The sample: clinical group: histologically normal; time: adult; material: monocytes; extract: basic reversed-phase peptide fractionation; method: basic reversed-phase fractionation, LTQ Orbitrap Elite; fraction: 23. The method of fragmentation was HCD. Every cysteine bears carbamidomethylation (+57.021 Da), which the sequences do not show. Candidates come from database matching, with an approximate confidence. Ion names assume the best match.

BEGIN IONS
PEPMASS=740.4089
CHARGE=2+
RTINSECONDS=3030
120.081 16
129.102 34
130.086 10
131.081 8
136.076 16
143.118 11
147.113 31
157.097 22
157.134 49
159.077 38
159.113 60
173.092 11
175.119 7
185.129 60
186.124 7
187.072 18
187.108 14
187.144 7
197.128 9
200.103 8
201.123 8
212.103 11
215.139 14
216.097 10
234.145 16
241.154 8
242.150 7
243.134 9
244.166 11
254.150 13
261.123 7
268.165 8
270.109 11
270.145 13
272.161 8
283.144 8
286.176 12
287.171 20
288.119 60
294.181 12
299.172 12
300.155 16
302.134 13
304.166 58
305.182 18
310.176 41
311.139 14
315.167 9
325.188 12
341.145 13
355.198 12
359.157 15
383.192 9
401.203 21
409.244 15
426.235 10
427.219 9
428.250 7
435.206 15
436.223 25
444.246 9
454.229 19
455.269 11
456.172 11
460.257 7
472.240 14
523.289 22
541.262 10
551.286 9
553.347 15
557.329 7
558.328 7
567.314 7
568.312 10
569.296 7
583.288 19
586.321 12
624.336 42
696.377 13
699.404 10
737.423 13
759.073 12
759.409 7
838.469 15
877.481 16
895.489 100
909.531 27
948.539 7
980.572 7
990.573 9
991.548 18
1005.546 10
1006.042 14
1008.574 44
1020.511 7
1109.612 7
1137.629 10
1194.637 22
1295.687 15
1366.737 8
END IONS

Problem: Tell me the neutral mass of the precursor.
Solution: 1478.803 Da = 2 × (m/z − 1.00728).

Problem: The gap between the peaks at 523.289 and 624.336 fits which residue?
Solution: The gap amounts to 101.047; the matching residue is threonine (T) at residue mass 101.048.

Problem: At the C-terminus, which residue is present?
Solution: K = lysine.

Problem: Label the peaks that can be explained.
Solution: 147.113: y1 +K; 310.176: y2 +Y; 409.244: y3 +V; 523.289: y4 +N; 624.336: y5 +T; 737.423: y6 +L; 838.469: y7 +T; 895.489: y8 +G; 1008.574: y9 +L; 1194.637: y11 +GE; 1295.687: y12 +T; 185.129: b2 +LA; 286.176: b3 +T; 472.240: b5 +GE; 129.102: y1-H2O; 130.086: y1-NH3; 877.481: y8-H2O; 991.548: y9-NH3; 268.165: b3-H2O; 325.188: b4-H2O; 454.229: b5-H2O; 567.314: b6-H2O; 157.134: a2; 444.246: a5; 254.150: LGT-H2O internal; 270.109: TGE-H2O internal; 272.161: LGT internal; 288.119: TGE internal; 300.155: GEL internal; 315.167: TNV internal; 359.157: ATGE internal; 401.203: TGEL internal; 428.250: LTNV internal; 136.076: imm. Y

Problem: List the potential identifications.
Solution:
1. LATGELGTLTNVYK (0.99)